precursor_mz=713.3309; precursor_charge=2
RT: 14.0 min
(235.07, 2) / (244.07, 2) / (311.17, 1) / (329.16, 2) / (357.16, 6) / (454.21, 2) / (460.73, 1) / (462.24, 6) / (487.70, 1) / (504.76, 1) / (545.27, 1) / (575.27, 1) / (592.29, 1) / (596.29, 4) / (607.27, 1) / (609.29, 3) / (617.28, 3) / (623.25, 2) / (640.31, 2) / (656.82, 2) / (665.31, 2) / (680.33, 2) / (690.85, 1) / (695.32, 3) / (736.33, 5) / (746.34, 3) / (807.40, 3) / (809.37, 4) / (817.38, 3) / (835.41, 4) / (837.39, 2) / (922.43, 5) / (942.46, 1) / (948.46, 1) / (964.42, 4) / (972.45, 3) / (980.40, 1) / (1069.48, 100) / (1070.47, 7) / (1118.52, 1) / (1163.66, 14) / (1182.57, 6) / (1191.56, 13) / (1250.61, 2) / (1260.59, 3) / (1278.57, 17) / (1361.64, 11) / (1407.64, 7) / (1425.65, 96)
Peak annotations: y5 = 609.29, y6 = 680.33, y7 = 809.37, y8 = 972.45, y9 = 1069.48, y10 = 1182.57, b6 = 617.28, b7 = 746.34, b8 = 817.38, b9 = 964.42, b11 = 1191.56, b11++ = 596.29, b12-H2O = 1260.59, p = 1425.65, int. PYEAM[Oxidation]K = 736.33
Match: GGELPYEAM[Oxidation]KVSE
Confidence in the match: almost certain
Next best: none
Modified residues: oxidation on M9 | Formula: C61H96N14O23S | Calculated mass: 1424.6493 Da | Share of listed intensity explained: 68% | Bonds covered: 8 of 12 | Source protein: Protein unc-87 (unc-87, P37806) | Position in protein: 502-514 | Species: Caenorhabditis elegans | Neutral mass: 1424.647 Da | Residues whose order the peaks leave open: G1-E3, K10-V11, S12-E13

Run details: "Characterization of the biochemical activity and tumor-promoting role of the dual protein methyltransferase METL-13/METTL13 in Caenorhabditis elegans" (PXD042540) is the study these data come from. Sample organism: Caenorhabditis elegans. The protease used was Glu-C.